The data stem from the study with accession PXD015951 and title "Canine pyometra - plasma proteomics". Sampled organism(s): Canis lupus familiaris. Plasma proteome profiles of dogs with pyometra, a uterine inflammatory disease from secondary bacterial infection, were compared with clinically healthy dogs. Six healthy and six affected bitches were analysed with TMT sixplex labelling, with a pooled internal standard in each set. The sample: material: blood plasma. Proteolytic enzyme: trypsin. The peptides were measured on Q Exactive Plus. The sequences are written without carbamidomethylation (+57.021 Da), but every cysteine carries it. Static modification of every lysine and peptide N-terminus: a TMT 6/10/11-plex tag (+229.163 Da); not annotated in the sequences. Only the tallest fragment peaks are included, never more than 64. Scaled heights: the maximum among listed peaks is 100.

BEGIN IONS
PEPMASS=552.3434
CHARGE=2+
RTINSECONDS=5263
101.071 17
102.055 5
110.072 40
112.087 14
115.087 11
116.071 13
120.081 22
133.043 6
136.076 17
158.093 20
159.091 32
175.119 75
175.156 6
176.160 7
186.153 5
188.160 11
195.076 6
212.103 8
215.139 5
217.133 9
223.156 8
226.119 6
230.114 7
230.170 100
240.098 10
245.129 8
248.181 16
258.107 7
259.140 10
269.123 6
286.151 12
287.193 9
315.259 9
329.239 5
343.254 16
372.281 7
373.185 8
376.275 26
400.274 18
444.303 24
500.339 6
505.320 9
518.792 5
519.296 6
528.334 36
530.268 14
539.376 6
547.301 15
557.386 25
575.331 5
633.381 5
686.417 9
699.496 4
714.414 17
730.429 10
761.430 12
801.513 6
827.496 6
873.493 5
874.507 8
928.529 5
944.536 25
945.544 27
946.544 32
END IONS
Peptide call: ITIPFQR, probability 90%
Modified residues: only the fixed ones; Monoisotopic mass: 1102.6702 Da; Cleavages seen: 5 of 6; Protein match: Apolipoprotein B (APOB, A0A8I3S4D1); Position in protein: 2298-2304; Organism: Canis lupus; Order not fixed by the main ion series: P4-F5
Labelled peaks:
imm. Q: 101.07
imm. R-NH3: 112.09
imm. F: 120.08
y1-NH3: 158.09
y1: 175.12
intact tag: 230.17
y2-NH3: 286.15
a1: 315.26
b1: 343.25
int PFQ: 373.19
b2: 444.30
y4-NH3: 530.27
b3-H2O: 539.38
y4: 547.30
b3: 557.39
y6: 761.43
b5: 801.51